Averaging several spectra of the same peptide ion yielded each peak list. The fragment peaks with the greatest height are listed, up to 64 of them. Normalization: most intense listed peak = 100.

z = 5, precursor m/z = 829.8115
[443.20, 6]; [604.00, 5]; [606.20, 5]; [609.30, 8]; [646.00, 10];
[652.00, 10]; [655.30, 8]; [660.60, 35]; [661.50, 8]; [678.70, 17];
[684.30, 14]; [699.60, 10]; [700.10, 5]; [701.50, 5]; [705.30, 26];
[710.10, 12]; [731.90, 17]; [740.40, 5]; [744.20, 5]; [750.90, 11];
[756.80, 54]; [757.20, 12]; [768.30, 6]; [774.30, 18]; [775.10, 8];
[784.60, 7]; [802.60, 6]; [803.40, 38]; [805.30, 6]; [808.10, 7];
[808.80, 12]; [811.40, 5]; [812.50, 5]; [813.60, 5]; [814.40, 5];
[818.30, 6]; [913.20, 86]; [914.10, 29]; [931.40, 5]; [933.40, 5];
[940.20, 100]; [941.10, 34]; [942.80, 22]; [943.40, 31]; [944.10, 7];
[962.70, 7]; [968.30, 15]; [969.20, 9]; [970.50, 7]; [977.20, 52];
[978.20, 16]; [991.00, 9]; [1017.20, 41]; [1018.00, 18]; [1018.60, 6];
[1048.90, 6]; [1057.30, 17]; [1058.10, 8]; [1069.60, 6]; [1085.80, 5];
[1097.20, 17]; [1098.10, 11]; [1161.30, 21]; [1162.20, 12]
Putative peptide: ADIANLAEEFKDHLVPDPGC[Carbamidomethyl]QYDQVIEINLNELKPH (prob. 0.90)
Chemical formula: C183H282N48O60S
Matched intensity: 48%
Source protein: Aconitate hydratase, mitochondrial (Aco2, Q9ER34)
Residues whose order the peaks leave open: A1-L14, V15-D17, Y22-Q24, E27-H36
Peak assignments:
[443.20, 6] <unknown>; [604.00, 5] <y10++>; [606.20, 5] <unknown>; [609.30, 8] <unknown>; [646.00, 10] <unknown>;
[652.00, 10] <unknown>; [655.30, 8] <unknown>; [660.60, 35] <y11++>; [661.50, 8] <unknown>; [678.70, 17] <b19+++>;
[684.30, 14] <unknown>; [699.60, 10] <unknown>; [700.10, 5] <unknown>; [701.50, 5] <unknown>; [705.30, 26] <unknown>;
[710.10, 12] <y12++>; [731.90, 17] <b20+++>; [740.40, 5] <unknown>; [744.20, 5] <unknown>; [750.90, 11] <unknown>;
[756.80, 54] <y19+++>; [757.20, 12] <unknown>; [768.30, 6] <unknown>; [774.30, 18] <unknown>; [775.10, 8] <unknown>;
[784.60, 7] <b14++>; [802.60, 6] <unknown>; [803.40, 38] <unknown>; [805.30, 6] <unknown>; [808.10, 7] <unknown>;
[808.80, 12] <unknown>; [811.40, 5] <unknown>; [812.50, 5] <unknown>; [813.60, 5] <unknown>; [814.40, 5] <unknown>;
[818.30, 6] <unknown>; [913.20, 86] <y15++>; [914.10, 29] <unknown>; [931.40, 5] <unknown>; [933.40, 5] <unknown>;
[940.20, 100] <b17++>; [941.10, 34] <unknown>; [942.80, 22] <unknown>; [943.40, 31] <unknown>; [944.10, 7] <unknown>;
[962.70, 7] <unknown>; [968.30, 15] <unknown>; [969.20, 9] <unknown>; [970.50, 7] <unknown>; [977.20, 52] <y16++>;
[978.20, 16] <unknown>; [991.00, 9] <unknown>; [1017.20, 41] <b19++>; [1018.00, 18] <unknown>; [1018.60, 6] <unknown>;
[1048.90, 6] <unknown>; [1057.30, 17] <y17++ or b10-NH3+>; [1058.10, 8] <unknown>; [1069.60, 6] <unknown>; [1085.80, 5] <y18++>;
[1097.20, 17] <b20++>; [1098.10, 11] <unknown>; [1161.30, 21] <b21++>; [1162.20, 12] <unknown>

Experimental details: Biological source: Rattus norvegicus. These are CID spectra. Fragment tolerance: 0.5 m/z.